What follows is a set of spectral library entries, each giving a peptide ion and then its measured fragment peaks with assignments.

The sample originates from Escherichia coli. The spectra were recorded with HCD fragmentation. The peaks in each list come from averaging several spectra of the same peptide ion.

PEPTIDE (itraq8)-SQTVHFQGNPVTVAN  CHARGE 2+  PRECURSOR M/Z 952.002
110.072 : 21 "immonium H"
133.061 : 8 "y1"
139.087 : 4
143.101 : 6
145.100 : 5
147.109 : 5
149.117 : 4
163.099 : 7
165.118 : 4
166.102 : 12
169.134 : 18 "internal PV-CO"
173.129 : 8 "internal TV-CO"
187.072 : 4 "y2-NH3"
197.129 : 11 "internal PV"
201.124 : 10 "internal TV"
201.184 : 9
204.099 : 14 "y2"
205.191 : 4
219.194 : 7
249.054 : 6
276.136 : 5 "internal FQ"
280.167 : 23 "internal PVT-H2O"
298.177 : 15 "internal PVT"
300.131 : 4 "internal QGN"
305.210 : 5 "whole tag"
379.236 : 4
392.242 : 6 "b1"
397.246 : 5 "internal PVTV"
429.243 : 26
447.200 : 6 "internal FQGN"
468.285 : 4 "internal PVTVA"
488.781 : 4
502.776 : 12
511.289 : 5
520.303 : 8 "b2"
552.808 : 4
566.806 : 23 "b7 2+"
584.258 : 6
595.318 : 17 "b8 2+"
603.339 : 6 "b3-H2O"
621.350 : 15 "b3"
629.828 : 10
638.343 : 23
643.335 : 5 "b9-H2O 2+"
643.827 : 12 "b9-NH3 2+"
651.839 : 4
652.340 : 100 "b9 2+"
692.423 : 5 "a4"
700.866 : 25 "b10 2+"
702.407 : 9 "b4-H2O"
720.419 : 31 "b4"
727.884 : 5
736.400 : 9
741.884 : 5 "b11-NH3 2+"
750.400 : 9 "b11 2+"
783.406 : 8
791.920 : 29 "b12-H2O 2+"
829.481 : 6 "a5"
857.479 : 28 "b5"
976.550 : 4 "a6"
1004.541 : 11 "b6"
1132.603 : 7 "b7"
1189.622 : 5 "b8"
1303.675 : 22 "b9"
Estimated probability: 0.99

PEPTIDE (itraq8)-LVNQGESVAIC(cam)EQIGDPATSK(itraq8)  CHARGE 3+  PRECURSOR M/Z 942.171
101.072 : 19 "immonium Q"
110.072 : 22
133.044 : 22 "immonium C(cam)"
139.088 : 19
141.095 : 14
141.104 : 21
143.101 : 26
145.101 : 23
145.111 : 17
147.110 : 23
149.118 : 13
163.100 : 12
163.112 : 15
165.119 : 10
166.103 : 23
169.098 : 10
175.121 : 26
201.185 : 57
203.185 : 17
205.192 : 20
219.195 : 58
221.196 : 14
223.203 : 18
262.088 : 10
290.083 : 33
305.212 : 34 "whole tag"
307.110 : 15
323.222 : 37
418.143 : 34 "internal C(cam)EQ"
418.298 : 60 "b1"
451.319 : 39 "y1"
503.296 : 17
507.783 : 16
517.367 : 31 "b2"
538.353 : 23 "y2"
541.842 : 10
557.318 : 22
570.351 : 45
601.841 : 15 "y9-H2O 2+"
602.356 : 10
605.869 : 93
631.411 : 15 "b3"
639.400 : 19 "y3"
662.411 : 48
711.944 : 16
753.461 : 11
759.472 : 15 "b4"
802.487 : 21
807.492 : 100 "y5"
917.512 : 11
922.526 : 9 "y6"
945.533 : 24 "b6"
979.544 : 46 "y7"
988.552 : 15
1014.554 : 23 "b7-H2O"
1032.564 : 27 "b7"
1093.620 : 11
1114.626 : 10
1131.649 : 26
1132.638 : 10
1202.677 : 65 "b9"
1230.651 : 17
1315.752 : 27 "b10"
1402.739 : 20
Estimated probability: 0.99